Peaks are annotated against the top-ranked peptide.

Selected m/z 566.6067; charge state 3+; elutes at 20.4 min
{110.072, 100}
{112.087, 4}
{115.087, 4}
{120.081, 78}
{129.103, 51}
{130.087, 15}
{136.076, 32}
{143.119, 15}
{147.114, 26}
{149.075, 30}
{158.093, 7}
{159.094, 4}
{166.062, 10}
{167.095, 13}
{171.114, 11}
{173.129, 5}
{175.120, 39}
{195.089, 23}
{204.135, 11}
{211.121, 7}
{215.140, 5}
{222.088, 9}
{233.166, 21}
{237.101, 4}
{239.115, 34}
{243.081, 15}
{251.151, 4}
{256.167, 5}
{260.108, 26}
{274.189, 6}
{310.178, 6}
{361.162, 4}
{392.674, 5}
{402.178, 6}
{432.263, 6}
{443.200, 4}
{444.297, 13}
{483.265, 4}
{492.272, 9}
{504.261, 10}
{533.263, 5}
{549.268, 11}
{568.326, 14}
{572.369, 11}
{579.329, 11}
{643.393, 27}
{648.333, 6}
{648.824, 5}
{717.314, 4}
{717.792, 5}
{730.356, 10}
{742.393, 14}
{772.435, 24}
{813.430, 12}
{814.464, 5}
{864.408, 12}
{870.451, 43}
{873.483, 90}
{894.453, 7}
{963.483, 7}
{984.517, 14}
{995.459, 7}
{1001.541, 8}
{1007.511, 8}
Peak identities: 175.120 y1 +R | 432.263 y4 +SGL | 579.329 y5 +F | 742.393 y6 +Y | 813.430 y7 +A | 870.451 y8 +G | 1007.511 y9 +H | 504.261 y9 2+ | 648.824 y12 2+ +STT | 730.356 y13 2+ +Y | 239.115 b2 +TH | 402.178 b3 +Y | 443.200 b8 2+ | 158.093 y1-NH3 | 211.121 a2 | 143.119 int. GL-CO | 167.095 int. HG-CO | 171.114 int. GL | 195.089 int. HG | 110.072 immonium H | 112.087 immonium R-NH3 | 120.081 immonium F | 136.076 immonium Y
ID: THYSTTHGAYFSGLR
Confidence in the match: 0.95
Also possible: THYSTTHGAYFSGIR, probability 0.05
I/L variants: identical fragment masses.
Calculated monoisotopic mass: 1696.7958 Da; Bonds covered: 9 of 14; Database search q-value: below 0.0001; Residues the ladder does not order: T1-H2, S4-T6, S12-L14

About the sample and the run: Protease for the digest: trypsin. Ion dissociation was performed by HCD.